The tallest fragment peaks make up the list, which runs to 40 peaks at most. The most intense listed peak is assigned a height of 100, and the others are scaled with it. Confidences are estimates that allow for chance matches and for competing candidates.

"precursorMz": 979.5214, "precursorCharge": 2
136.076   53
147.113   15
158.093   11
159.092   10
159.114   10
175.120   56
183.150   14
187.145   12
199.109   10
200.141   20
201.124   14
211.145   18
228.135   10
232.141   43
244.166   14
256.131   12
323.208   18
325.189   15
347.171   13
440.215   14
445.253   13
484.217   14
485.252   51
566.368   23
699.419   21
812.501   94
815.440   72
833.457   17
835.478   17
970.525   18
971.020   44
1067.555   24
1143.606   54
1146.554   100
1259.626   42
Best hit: [Formyl]-FIRGVVDSEDIPLNLSR
How sure: 25%
Other possibilities: [Formyl]-FIRGVVDSEDLPLNISR, probability 5%
The I/L forms fit the peaks equally well.
Peak annotations, assuming the first:
1146.554 → b10
812.501 → y7
815.440 → b7
175.120 → y1
1143.606 → y10
485.252 → b4-NH3
971.020 → parent-NH3++
1259.626 → b11
699.419 → y6
200.141 → int(LN-CO)
211.145 → int(IP)
970.525 → parent-H2O++
325.189 → int(PLN)
201.124 → int(LS)
183.150 → int(IP-CO)
445.253 → b3
158.093 → y1-NH3
228.135 → int(LN)

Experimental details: Origin (species): Homo sapiens. Recorded for this sample: strain: HEK293T; material: mitochondrial lysate pull-down; treatment: bait: TRAP1 wild type. Protease for the digest: trypsin. Instrument used: Q Exactive. Fragmentation used: HCD.